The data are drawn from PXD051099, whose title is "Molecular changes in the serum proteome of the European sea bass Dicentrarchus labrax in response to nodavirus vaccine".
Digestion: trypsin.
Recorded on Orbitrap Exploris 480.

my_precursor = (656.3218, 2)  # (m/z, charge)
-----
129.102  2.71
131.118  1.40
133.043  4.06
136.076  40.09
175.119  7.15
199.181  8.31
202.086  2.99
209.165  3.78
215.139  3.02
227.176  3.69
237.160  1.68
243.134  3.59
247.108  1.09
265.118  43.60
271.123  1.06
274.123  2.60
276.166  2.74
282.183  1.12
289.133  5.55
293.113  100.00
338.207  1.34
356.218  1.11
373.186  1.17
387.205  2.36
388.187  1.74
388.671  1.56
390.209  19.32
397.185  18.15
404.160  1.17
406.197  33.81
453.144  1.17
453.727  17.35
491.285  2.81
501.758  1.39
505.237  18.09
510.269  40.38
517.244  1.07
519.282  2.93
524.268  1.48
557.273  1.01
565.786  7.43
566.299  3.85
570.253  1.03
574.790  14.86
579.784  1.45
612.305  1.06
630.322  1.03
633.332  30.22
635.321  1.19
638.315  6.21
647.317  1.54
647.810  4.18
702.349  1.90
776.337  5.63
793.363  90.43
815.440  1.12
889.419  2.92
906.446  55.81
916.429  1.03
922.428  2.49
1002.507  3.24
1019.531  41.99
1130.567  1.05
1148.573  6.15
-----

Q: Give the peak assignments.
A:
y1 +R 175.119
y2 +T 276.166
y3 +N 390.209
y4 +D 505.237
y5 +K 633.332
y6 +C(cam) 793.363
y6++ 397.185
y7 +L 906.446
y7++ 453.727
y8 +L 1019.531
y8++ 510.269
y9 +E 1148.573
y9++ 574.790
b2 +YE 293.113
b3 +L 406.197
b4 +L 519.282
b7 +C(cam)KD 922.428
y3-NH3 373.186
y6-NH3 776.337
y6-NH3++ 388.671
y7-NH3 889.419
y8-NH3 1002.507
y8-NH3++ 501.758
y9-H2O 1130.567
y9-H2O++ 565.786
b3-H2O 388.187
a2 265.118
a4 491.285
p-H2O++ 647.317
p-NH3++ 647.810
internal LL-CO 199.181
internal EL-CO 215.139
internal LL 227.176
internal EL 243.134
internal LC(cam) 274.123
internal C(cam)K 289.133
internal ELL-H2O 338.207
internal ELL 356.218
internal LLC(cam) 387.205
internal C(cam)KD 404.160
internal LC(cam)KD 517.244
imm. C(cam) 133.043
imm. Y 136.076

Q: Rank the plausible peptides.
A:
* YELLC(cam)KDNTR (prob. 99%)

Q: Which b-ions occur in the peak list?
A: b2, b3, b4 and b7.

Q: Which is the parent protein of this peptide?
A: Serotransferrin (A0A8C4EL87), residues 275 to 284 (shared; other genes: 6).

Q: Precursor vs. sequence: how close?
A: That is an error of +0.1 ppm, since the calculated m/z is 656.3217.

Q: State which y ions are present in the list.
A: y1, y2, y3, y4, y5, y6, y7, y8 and y9.